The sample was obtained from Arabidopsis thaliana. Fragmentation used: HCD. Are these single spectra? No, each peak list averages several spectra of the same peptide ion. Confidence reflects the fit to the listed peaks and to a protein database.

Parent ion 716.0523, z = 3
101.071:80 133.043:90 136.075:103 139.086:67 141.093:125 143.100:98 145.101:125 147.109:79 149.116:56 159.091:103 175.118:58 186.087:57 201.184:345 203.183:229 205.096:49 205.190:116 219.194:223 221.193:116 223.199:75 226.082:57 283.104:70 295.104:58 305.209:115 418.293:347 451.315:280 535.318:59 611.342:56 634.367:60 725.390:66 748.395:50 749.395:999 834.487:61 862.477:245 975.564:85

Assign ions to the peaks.
y1+ +K(+304.21) at 451.315, y2+ +C(+57.02) at 611.342, y4+ +GG at 725.390, b1+ +(+304.21)-L at 418.293, b3+ +DT at 634.367, b4+ +D at 749.395, b5+ +I at 862.477, b6+ +L at 975.564, a5+ at 834.487, internal GQ at 186.087, internal FG at 205.096, imm(Q) at 101.071, imm(C(cam)) at 133.043, cleaved tag at 305.209

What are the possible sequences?
(+304.21)-LDTDILFGQNGGC(+57.02)K(+304.21) (prob. 0.99)